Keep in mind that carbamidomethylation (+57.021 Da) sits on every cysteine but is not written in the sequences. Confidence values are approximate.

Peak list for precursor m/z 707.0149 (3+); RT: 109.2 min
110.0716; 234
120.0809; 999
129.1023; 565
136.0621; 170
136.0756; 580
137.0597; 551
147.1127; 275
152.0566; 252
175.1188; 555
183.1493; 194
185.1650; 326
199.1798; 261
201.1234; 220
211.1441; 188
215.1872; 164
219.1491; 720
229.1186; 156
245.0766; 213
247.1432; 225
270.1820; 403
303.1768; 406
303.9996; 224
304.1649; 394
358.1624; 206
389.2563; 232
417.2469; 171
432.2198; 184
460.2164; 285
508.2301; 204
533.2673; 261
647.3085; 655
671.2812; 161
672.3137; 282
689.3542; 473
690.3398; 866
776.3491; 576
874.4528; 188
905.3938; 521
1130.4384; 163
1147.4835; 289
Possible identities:
1. FVGLVIDEVNQEENTEQR (confidence 99%)
Formula: C90H143N25O34
Calculated monoisotopic mass: 2118.0229 Da
Precursor error: -0.0 ppm
Backbone bonds with an ion: 10 of 17
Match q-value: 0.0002
Protein: Flavodoxin (fldA, A0AAI8MQU1)
Measured neutral mass: 2118.023 Da
Identified fragments:
175.12 → y1 +R
303.18 → y2 +Q
432.22 → y3 +E
533.27 → y4 +T
647.31 → y5 +N
776.35 → y6 +E
905.39 → y7 +E
247.14 → b2 +FV
304.16 → b3 +G
417.25 → b4 +L
219.15 → a2
389.26 → a4
201.12 → int ID-CO
229.12 → int ID
245.08 → int DE
270.18 → int VGL
358.16 → int IDE
120.08 → immonium F

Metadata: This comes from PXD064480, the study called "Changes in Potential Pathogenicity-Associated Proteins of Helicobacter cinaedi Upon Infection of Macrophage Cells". Organism(s): Helicobacter cinaedi CCUG 18818 = ATCC BAA-847. Recorded for this sample: strain: ATCC BAA-847. Digestion: trypsin. Acquisition was done on Q Exactive HF.